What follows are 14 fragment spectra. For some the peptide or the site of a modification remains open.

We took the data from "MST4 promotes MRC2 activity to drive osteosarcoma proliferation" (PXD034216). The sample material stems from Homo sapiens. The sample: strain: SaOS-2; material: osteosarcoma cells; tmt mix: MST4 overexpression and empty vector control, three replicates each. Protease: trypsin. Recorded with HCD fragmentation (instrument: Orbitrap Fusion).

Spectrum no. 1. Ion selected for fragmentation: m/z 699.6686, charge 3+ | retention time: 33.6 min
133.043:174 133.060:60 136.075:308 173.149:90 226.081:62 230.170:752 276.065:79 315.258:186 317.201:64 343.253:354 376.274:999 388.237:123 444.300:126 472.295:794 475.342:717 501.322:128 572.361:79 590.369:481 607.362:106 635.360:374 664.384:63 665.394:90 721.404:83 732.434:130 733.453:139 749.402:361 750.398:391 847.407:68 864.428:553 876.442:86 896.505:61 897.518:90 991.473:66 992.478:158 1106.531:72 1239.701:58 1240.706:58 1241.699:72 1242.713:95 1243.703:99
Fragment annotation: 376.274 y1, 475.342 y2, 590.369 y3, 750.398 y4, 876.442 y6, 991.473 y7, 343.253 b1, 472.295 b2, 635.360 b3, 749.402 b4, 864.428 b5, 992.478 b6, 1106.531 b7, 572.361 y3-H2O, 847.407 b5-NH3, 315.258 a1, 444.300 a2, 607.362 a3, 721.404 a4, 276.065 internal-C[Carbamidomethyl]D, 133.043 Imm-C(cam), 136.075 Imm-Y, 230.170 cleaved tag
Proposed peptide: [TMT6plex]-IEYNDQNDGS[Dehydrated]C[Carbamidomethyl]DVK[TMT6plex]
Est. probability: 80%
Not ruled out: [TMT6plex]-IEYNDQND[Dehydrated]GSC[Carbamidomethyl]DVK[TMT6plex], probability 10%
The doubt is over which residue is modified.

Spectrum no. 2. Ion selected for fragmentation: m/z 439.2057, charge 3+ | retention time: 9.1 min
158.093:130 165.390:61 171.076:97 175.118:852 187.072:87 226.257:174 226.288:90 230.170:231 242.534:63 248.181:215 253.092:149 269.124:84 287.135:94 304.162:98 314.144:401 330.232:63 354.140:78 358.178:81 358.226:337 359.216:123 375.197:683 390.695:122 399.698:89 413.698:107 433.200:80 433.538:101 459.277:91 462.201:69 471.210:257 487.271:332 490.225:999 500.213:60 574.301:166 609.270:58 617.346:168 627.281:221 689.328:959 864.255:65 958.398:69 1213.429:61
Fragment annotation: 175.118 y1, 304.162 y2, 375.197 y3, 490.225 y4, 627.281 y5, 314.144 y5^2, 358.226 b1, 487.271 b2, 574.301 b3, 689.328 b4, 413.698 b5^2, 471.210 b6^2, 158.093 y1-NH3, 287.135 y2-NH3, 609.270 y5-H2O, 462.201 b6-H2O^2, 330.232 a1, 459.277 a2, 433.200 parent-H2O^3, 187.072 internal-DA, 253.092 internal-DH, 230.170 cleaved tag, 433.538 parent-H2O^3 M+1
Proposed peptide: [TMT6plex]-QQ[Deamidated]SDHDAER
Est. probability: 65%
Not ruled out: [TMT6plex]-Q[Deamidated]QSDHDAER, probability 30%
The doubt is over which residue is modified.

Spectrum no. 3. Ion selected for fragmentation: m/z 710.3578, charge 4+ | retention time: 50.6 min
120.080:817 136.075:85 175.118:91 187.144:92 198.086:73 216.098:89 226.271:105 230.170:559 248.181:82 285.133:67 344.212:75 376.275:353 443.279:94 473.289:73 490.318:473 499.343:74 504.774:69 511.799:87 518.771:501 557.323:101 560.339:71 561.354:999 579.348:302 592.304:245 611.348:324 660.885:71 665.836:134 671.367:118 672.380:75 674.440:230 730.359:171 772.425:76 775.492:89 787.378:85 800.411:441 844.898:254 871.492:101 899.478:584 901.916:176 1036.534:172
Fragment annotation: 376.275 y1, 490.318 y2, 561.354 y3, 674.440 y4, 775.492 y5, 344.212 b1, 443.279 b2, 557.323 b3, 671.367 b4, 800.411 b5, 899.478 b6, 1036.534 b7, 518.771 b7^2, 592.304 b8^2, 665.836 b9^2, 730.359 b10^2, 787.378 b11^2, 844.898 b12^2, 901.916 b13^2, 473.289 y2-NH3, 198.086 internal-NT-H2O, 216.098 internal-NT, 285.133 internal-HF, 120.080 Imm-F, 230.170 cleaved tag
Proposed peptide: [TMT6plex]-NVNNEVHFFENN[Deamidated]NFNTIANK[TMT6plex]
Est. probability: 70%
Not ruled out: [TMT6plex]-NVNNEVHFFEN[Deamidated]NNFNTIANK[TMT6plex], probability 20%; [TMT6plex]-NVNNEVHFFENNN[Deamidated]FNTIANK[TMT6plex], probability 10%
The doubt is over which residue is modified.

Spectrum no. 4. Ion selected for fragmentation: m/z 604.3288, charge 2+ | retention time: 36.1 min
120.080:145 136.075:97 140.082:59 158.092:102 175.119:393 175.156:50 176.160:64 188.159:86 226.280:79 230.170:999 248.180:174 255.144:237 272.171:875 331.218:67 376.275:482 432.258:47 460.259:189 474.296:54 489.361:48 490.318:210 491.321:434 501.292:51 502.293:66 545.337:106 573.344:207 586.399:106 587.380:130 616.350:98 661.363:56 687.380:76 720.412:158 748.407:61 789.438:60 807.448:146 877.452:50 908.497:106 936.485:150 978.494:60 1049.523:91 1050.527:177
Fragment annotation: 175.119 y1, 272.171 y2, 331.218 b1, 460.259 b2, 573.344 b3, 720.412 b4, 807.448 b5, 936.485 b6, 158.092 y1-NH3, 255.144 y2-NH3, 789.438 b5-H2O, 908.497 a6, 120.080 Imm-F, 230.170 cleaved tag
Proposed peptide: [TMT6plex]-TELFSEPR
Est. probability: 99%

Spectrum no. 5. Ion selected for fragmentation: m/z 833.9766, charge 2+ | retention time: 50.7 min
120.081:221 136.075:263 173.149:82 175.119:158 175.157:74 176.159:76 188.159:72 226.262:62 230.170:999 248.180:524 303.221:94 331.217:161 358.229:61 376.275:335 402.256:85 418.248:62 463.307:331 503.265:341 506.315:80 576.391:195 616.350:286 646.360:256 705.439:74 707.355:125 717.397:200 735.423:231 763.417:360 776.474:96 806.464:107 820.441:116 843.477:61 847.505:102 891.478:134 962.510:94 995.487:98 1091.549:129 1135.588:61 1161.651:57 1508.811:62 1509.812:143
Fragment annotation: 376.275 y1, 463.307 y2, 576.391 y3, 705.439 y4, 776.474 y5, 847.505 y6, 331.217 b1, 402.256 b2, 707.355 b4, 820.441 b5, 891.478 b6, 962.510 b7, 1091.549 b8, 1161.651 y8-NH3, 303.221 a1, 230.170 cleaved tag
Proposed peptide: [TMT6plex]-TASW[Dioxidation]LAAELSK[TMT6plex]
Est. probability: 75%
Not ruled out: another sequence or form, probability 25%

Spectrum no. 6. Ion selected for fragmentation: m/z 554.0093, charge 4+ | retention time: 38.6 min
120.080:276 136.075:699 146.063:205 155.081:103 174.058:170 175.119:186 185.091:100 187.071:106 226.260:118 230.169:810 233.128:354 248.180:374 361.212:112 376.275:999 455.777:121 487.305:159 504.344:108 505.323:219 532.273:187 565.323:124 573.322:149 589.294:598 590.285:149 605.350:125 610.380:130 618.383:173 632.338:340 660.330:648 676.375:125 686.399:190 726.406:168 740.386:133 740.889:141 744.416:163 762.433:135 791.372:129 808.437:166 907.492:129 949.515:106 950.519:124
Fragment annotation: no assignments
Proposed peptide: unknown

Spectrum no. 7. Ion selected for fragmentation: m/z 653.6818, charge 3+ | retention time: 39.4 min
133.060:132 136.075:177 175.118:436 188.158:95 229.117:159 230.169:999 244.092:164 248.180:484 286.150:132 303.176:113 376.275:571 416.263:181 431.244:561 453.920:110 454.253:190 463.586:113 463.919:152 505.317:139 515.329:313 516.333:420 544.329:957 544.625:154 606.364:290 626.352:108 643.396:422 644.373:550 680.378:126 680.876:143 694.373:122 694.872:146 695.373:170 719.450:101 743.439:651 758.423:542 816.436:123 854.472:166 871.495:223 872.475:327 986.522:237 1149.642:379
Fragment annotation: 175.118 y1, 303.176 y2, 416.263 y3, 515.329 y4, 644.373 y5, 743.439 y6, 871.495 y7, 986.522 y8, 431.244 b2, 544.329 b3, 643.396 b4, 758.423 b5, 286.150 y2-NH3, 516.333 a3, 229.117 internal-VE, 244.092 internal-N[Deamidated]Q, 230.169 cleaved tag
Proposed peptide: [TMT6plex]-SNLVDNTN[Deamidated]QVEVLQR
Est. probability: 99%

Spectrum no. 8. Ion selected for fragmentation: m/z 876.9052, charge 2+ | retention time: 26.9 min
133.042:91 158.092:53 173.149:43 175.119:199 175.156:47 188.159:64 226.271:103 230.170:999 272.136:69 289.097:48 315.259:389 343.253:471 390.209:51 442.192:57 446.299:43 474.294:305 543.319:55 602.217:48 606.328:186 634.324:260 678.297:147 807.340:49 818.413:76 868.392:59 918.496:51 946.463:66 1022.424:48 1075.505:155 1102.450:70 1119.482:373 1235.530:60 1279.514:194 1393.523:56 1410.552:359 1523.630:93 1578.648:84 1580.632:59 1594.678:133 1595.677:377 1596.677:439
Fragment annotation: 175.119 y1, 390.209 y3, 678.297 y5, 807.340 y6, 1022.424 y8, 1119.482 y9, 1279.514 y10, 1410.552 y11, 343.253 b1, 474.294 b2, 634.324 b3, 818.413 b5, 946.463 b6, 1075.505 b7, 1235.530 b8, 158.092 y1-NH3, 272.136 y2-NH3, 1102.450 y9-NH3, 1393.523 y11-NH3, 315.259 a1, 446.299 a2, 606.328 a3, 868.392 parent-NH3^2, 289.097 internal-C[Carbamidomethyl]Q, 442.192 internal-PSQE, 133.042 Imm-C(cam), 230.170 cleaved tag
Proposed peptide: [TMT6plex]-IMC[Carbamidomethyl]PSQEC[Carbamidomethyl]QTNR
Est. probability: 99%

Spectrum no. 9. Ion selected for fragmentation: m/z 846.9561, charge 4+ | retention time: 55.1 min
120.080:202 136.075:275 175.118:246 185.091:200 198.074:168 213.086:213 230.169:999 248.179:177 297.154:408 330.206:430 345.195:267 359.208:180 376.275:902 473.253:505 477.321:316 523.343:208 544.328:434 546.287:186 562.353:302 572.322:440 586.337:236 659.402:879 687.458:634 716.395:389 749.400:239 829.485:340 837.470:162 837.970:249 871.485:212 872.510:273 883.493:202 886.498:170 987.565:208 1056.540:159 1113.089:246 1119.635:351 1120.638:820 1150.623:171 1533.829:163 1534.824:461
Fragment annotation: 376.275 y1, 562.353 y2, 659.402 y3, 330.206 y3^2, 871.485 y5, 345.195 b1, 586.337 b3, 749.400 b4, 136.075 Imm-Y, 230.169 cleaved tag
Proposed peptide: [TMT6plex]-DLQYITVSK[TMT6plex]EELSSGDSLSPDPWK[TMT6plex] with an M+3 precursor
Est. probability: 90%

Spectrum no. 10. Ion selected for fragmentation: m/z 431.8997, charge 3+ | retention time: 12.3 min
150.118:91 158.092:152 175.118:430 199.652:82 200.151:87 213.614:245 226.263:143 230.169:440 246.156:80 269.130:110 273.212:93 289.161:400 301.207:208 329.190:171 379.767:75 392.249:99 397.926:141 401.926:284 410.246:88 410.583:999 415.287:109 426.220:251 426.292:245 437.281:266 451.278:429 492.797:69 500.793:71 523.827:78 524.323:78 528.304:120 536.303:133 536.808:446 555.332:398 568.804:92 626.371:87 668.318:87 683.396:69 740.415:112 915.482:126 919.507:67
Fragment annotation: 175.118 y1, 289.161 y3, 426.220 y4, 213.614 y4^2, 668.318 y7, 426.292 b2, 555.332 b3, 626.371 b4, 683.396 b5, 740.415 b6, 158.092 y1-NH3, 269.130 y5-NH3^2, 230.169 cleaved tag
Proposed peptide: [TMT6plex]-PVEAGGQHGGR
Est. probability: 99%

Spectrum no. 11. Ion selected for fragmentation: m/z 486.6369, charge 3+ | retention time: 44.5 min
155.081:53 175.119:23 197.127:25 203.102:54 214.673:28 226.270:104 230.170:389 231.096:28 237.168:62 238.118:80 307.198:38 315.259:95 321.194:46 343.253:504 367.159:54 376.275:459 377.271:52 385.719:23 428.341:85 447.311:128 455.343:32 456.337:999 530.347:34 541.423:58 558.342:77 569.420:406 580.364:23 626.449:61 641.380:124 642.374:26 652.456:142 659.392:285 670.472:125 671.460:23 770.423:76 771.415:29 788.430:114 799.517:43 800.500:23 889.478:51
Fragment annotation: 376.275 y1, 447.311 y2, 530.347 y3, 659.392 y4, 788.430 y5, 889.478 y6, 343.253 b1, 456.337 b2, 569.420 b3, 670.472 b4, 799.517 b5, 641.380 y4-H2O, 321.194 y4-H2O^2, 770.423 y5-H2O, 385.719 y5-H2O^2, 652.456 b4-H2O, 315.259 a1, 428.341 a2, 541.423 a3, 155.081 internal-T[Dehydrated]A, 203.102 internal-TE-CO, 231.096 internal-TE, 230.170 cleaved tag
Proposed peptide: [TMT6plex]-LIITEET[Dehydrated]AK[TMT6plex]
Est. probability: 75%
Not ruled out: [TMT6plex]-LIITEE[Dehydrated]TAK[TMT6plex], probability 15%
The doubt is over which residue is modified.

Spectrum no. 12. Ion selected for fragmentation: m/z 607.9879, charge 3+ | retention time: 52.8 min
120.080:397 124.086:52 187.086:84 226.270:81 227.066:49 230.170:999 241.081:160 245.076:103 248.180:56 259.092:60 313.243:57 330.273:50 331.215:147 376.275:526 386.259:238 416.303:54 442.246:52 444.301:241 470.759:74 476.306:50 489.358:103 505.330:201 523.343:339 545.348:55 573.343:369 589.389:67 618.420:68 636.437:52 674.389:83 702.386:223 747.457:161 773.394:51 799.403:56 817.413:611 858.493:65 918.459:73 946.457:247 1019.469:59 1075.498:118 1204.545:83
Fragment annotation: no assignments
Proposed peptide: none found

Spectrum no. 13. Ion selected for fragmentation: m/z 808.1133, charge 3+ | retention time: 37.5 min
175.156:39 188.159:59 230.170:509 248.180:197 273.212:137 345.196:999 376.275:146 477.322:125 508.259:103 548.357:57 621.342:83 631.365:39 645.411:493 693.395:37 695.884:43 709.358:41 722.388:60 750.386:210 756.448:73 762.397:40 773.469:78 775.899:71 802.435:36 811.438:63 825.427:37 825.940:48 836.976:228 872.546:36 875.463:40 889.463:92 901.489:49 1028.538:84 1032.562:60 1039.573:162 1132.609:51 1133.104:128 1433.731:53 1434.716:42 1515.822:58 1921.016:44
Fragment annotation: 376.275 y1, 477.322 y2, 548.357 y3, 645.411 y4, 773.469 y5, 872.546 y6, 1032.562 y7, 836.976 y11^2, 901.489 y12^2, 1039.573 y14^2, 345.196 b1, 508.259 b2, 621.342 b3, 750.386 b4, 631.365 b7^2, 695.884 b8^2, 775.899 b9^2, 825.427 b10^2, 889.463 b11^2, 756.448 y5-NH3, 722.388 a4, 802.435 parent-NH3^3, 230.170 cleaved tag
Proposed peptide: [TMT6plex]-N[Deamidated]YLEPGK[TMT6plex]EC[Carbamidomethyl]VQPATK[TMT6plex]
Est. probability: 99%

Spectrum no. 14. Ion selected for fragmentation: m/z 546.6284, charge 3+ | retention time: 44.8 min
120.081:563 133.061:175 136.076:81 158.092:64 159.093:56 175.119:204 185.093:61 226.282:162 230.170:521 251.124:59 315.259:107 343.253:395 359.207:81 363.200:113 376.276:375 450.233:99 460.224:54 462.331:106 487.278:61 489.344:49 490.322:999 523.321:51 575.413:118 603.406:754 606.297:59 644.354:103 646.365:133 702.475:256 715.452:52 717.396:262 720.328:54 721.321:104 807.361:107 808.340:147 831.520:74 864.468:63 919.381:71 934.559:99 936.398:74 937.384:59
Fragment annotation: 175.119 y1, 363.200 y3, 450.233 y4, 720.328 y7, 807.361 y8, 936.398 y9, 343.253 b1, 490.322 b2, 603.406 b3, 702.475 b4, 831.520 b5, 158.092 y1-NH3, 919.381 y9-NH3, 315.259 a1, 462.331 a2, 575.413 a3, 120.081 Imm-F, 230.170 cleaved tag
Proposed peptide: [TMT6plex]-LFIVESNS[Dehydrated]SSSTR
Est. probability: 30%
Not ruled out: [TMT6plex]-LFIVESNSS[Dehydrated]SSTR, probability 30%; [TMT6plex]-LFIVES[Dehydrated]NSSSSTR, probability 20%; another sequence or form, probability 20%
The doubt is over which residue is modified.